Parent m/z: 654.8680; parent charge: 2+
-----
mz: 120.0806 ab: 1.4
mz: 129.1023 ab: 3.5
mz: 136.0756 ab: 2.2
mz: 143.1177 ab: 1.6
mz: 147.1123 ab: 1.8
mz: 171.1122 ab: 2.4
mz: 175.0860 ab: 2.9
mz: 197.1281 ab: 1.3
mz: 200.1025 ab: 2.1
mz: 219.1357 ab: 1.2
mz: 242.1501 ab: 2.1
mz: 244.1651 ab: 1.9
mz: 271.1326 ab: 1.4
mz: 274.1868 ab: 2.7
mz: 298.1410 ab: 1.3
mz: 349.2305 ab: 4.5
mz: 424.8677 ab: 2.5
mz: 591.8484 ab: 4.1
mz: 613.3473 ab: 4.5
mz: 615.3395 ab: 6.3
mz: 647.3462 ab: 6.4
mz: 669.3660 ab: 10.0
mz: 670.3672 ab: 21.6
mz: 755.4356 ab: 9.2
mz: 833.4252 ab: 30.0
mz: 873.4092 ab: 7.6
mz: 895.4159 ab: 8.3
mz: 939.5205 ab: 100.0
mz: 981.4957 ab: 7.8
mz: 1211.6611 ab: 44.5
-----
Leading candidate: AVAQPSPVEALAR, high
PTMs: none
Elemental formula: C57H97N17O18
Theoretical neutral mass: 1307.7197 Da
Cleavages seen: 4 of 12
Species: Chlamydomonas reinhardtii
Precursor neutral mass: 1307.721 Da
Residues whose order the peaks leave open: A1-V2, P5-S6, P7-R13
Peak identities:
a2+: 143.1177
b2+: 171.1122
b3+: 242.1501
y7+: 755.4356
y9+: 939.5205

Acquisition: The analysed material came from Chlamydomonas reinhardtii. Protein digestion was performed with trypsin. Analysis was carried out on Q Exactive HF.